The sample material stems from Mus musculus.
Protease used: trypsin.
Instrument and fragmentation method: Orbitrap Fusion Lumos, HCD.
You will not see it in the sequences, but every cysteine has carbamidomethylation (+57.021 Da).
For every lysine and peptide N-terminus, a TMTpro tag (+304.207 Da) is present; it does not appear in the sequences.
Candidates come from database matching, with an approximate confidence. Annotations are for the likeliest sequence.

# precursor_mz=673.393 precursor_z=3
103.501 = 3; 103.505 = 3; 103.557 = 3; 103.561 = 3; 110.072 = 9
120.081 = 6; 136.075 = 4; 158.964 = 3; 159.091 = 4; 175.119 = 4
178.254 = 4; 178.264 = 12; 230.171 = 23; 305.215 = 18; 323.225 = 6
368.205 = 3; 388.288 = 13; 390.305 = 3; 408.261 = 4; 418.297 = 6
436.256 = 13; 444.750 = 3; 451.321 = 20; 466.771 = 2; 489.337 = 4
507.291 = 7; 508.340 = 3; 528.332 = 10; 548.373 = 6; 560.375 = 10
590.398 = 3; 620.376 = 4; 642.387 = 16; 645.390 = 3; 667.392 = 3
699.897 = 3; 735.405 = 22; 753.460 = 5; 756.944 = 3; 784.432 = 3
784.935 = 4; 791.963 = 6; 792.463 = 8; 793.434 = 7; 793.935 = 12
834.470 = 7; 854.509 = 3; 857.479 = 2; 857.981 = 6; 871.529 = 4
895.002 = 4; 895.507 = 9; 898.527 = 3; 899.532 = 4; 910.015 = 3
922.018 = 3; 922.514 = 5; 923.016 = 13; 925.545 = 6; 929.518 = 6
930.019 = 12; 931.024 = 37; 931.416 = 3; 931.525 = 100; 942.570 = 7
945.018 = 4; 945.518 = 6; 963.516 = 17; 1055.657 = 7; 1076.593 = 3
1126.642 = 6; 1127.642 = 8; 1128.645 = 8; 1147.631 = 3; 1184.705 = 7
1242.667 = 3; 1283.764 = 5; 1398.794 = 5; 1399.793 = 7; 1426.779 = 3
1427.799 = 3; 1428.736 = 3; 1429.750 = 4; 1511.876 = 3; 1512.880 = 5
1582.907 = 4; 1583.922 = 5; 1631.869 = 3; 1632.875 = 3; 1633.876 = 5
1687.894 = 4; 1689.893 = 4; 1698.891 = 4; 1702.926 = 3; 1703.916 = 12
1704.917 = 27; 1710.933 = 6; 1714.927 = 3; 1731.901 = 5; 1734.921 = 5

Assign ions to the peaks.
451.321 y1 +K
871.529 y4 +TYR
942.570 y5 +A
1055.657 y6 +I
528.332 y6++
1184.705 y7 +E
1283.764 y8 +V
642.387 y8++
1398.794 y9 +D
699.897 y9++
1511.876 y10 +L
1582.907 y11 +A
791.963 y11++
436.256 b1 +M
507.291 b2 +A
620.376 b3 +L
735.405 b4 +D
834.470 b5 +V
963.516 b6 +E
1076.593 b7 +I
1147.631 b8 +A
784.432 b11++ +TYR
590.398 y2-NH3
753.460 y3-NH3
854.509 y4-NH3
925.545 y5-NH3
945.518 b6-H2O
408.261 a1
667.392 p-H2O+++
136.075 imm Y
305.215 cleaved tag
784.935 b11++ M+1
792.463 y11++ M+1
1399.793 y9 M+1
1583.922 y11 M+1

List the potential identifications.
MALDVEIATYRK
Assignment confidence: confident, 99%

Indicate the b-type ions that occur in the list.
b1, b2, b3, b4, b5, b6, b7, b8 and b11.

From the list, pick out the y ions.
y1, y4, y5, y6, y7, y8, y9, y10 and y11.